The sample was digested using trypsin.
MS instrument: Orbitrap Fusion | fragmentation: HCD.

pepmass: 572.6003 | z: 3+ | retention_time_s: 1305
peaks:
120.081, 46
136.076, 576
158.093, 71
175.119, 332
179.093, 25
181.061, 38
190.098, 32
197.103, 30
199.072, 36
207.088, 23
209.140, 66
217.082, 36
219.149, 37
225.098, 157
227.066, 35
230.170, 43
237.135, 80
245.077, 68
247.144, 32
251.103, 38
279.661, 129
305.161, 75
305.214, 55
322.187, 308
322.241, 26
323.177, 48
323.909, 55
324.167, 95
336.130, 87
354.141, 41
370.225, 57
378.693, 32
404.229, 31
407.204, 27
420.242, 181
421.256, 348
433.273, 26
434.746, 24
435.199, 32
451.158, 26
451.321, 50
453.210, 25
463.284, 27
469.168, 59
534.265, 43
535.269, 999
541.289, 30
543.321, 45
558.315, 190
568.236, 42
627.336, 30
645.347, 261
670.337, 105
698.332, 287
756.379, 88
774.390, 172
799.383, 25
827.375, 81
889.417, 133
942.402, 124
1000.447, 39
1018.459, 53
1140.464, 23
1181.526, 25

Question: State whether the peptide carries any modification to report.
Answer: Yes, it carries a TMTpro tag on the N-terminus.

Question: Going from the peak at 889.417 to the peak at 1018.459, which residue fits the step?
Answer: A difference of 129.042 is observed; it matches glutamate (E), residue mass 129.043.

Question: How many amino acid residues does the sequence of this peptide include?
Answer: It has 11 residues.

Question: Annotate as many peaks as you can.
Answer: {"175.119": "y1", "322.187": "y2", "421.256": "y3", "558.315": "y4", "279.661": "y4^2+", "645.347": "y5", "323.177": "y5^2+", "774.390": "y6", "889.417": "y7", "1018.459": "y8", "1181.526": "y9", "420.242": "b1", "535.269": "b2", "698.332": "b3", "827.375": "b4", "942.402": "b5", "158.093": "y1-17", "305.161": "y2-17", "404.229": "y3-17", "541.289": "y4-17", "627.336": "y5-18", "756.379": "y6-18", "378.693": "y6-18^2+", "1000.447": "y8-18", "1140.464": "b7-18", "670.337": "a3", "799.383": "a4", "197.103": "internal-SH-28", "199.072": "internal-ES-18", "207.088": "internal-SH-18", "209.140": "internal-HV-28", "217.082": "internal-ES", "219.149": "internal-VF-28", "225.098": "internal-SH", "227.066": "internal-ED-18", "237.135": "internal-HV", "245.077": "internal-ED", "247.144": "internal-VF", "324.167": "internal-SHV", "336.130": "internal-ESH-18", "354.141": "internal-ESH", "453.210": "internal-ESHV", "469.168": "internal-DESH", "120.081": "imm(F)", "136.076": "imm(Y)", "305.214": "tag ion"}

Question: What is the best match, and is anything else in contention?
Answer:
  (tmtpro)-DDYEDESHVFR (confidence 99%)

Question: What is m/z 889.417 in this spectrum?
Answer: Peak at m/z 889.417, assigned y7: the last 7 residues (DESHVFR), charge 1+.